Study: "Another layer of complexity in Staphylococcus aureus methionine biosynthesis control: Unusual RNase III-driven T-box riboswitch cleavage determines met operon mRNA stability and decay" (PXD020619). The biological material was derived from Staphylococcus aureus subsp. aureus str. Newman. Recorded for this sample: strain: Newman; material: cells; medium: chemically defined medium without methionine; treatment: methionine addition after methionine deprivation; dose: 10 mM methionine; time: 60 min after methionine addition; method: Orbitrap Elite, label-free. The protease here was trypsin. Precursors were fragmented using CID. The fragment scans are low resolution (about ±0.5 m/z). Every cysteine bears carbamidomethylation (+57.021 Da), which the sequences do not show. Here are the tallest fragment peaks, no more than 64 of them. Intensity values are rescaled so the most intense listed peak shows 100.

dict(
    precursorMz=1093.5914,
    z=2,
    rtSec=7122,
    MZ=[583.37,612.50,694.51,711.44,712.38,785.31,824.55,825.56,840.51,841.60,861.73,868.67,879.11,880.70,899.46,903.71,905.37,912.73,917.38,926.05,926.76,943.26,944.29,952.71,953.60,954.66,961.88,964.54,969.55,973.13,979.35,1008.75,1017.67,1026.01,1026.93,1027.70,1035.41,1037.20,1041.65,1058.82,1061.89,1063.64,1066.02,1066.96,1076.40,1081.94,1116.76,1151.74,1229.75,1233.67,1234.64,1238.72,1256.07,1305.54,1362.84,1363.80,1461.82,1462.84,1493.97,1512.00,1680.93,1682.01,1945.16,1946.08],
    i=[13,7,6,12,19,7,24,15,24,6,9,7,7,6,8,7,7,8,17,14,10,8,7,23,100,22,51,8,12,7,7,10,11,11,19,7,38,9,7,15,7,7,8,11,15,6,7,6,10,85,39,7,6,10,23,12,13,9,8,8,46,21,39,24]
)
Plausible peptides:
* IKPGDTIVEPTSGNTGIGLAFV (confidence 0.99)
Chemical formula: C98H160N24O32; Matched intensity: 60%; Specificity: one end was not made by the enzyme; Stretches of unproven order: P3-T6, P10-T11, G13-I17, G18-L19, F21-V22
Interpreted peaks:
b9	953.60
y13	1233.67
b20^2+	961.88
b17	1680.93
y13 13C	1234.64
y20	1945.16
y11 or b21^2+	1035.41
b8	824.55
y20 13C	1946.08
y14	1362.84
b9 13C	954.66
b17 13C	1682.01
b8 13C	825.56
b19^2+	926.05
y15	1461.82
y14 13C	1363.80
y11-18	1017.67
y15 13C	1462.84
y21^2+	1037.20
b12	1238.72
b6	612.50
b11	1151.74